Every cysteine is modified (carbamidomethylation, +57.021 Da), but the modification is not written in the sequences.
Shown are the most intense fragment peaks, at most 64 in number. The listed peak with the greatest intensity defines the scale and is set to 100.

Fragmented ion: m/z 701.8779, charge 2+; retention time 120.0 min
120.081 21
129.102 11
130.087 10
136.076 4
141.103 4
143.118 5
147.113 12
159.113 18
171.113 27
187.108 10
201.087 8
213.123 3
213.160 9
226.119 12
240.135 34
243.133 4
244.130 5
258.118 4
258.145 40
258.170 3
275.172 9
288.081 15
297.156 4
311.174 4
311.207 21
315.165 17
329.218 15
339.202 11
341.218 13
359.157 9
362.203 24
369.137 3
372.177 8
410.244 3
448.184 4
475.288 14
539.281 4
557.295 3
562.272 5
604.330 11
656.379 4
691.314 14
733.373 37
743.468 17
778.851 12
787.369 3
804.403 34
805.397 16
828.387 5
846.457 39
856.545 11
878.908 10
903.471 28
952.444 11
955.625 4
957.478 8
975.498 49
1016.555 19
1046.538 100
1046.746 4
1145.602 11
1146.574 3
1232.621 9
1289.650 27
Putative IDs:
  IGSVAELEELSGAK, almost certain, 99%
Calculated monoisotopic mass: 1401.7351 Da | From protein: Isoleucine--tRNA ligase, cytoplasmic (IARS1, P41252) | Position in protein: 481-494 | Precursor neutral mass: 1401.741 Da
Peak identities: 147.113 -> y1, 275.172 -> y3, 362.203 -> y4, 475.288 -> y5, 604.330 -> y6, 733.373 -> y7, 846.457 -> y8, 975.498 -> y9, 1046.538 -> y10, 1145.602 -> y11, 1289.650 -> y13, 171.113 -> b2, 258.145 -> b3, 557.295 -> b6, 129.102 -> y1-H2O, 130.087 -> y1-NH3, 240.135 -> b3-H2O, 339.202 -> b4-H2O, 410.244 -> b5-H2O, 539.281 -> b6-H2O, 143.118 -> a2, 159.113 -> internal SV-CO, 187.108 -> internal SV, 201.087 -> internal AE, 226.119 -> internal GSV-H2O, 243.133 -> internal EL, 244.130 -> internal GSV, 315.165 -> internal GSVA, 372.177 -> internal ELE

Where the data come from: The sample analysed here came from Homo sapiens. The sample: method: Q Exactive, LC-MS/MS. Fragmentation mode: HCD.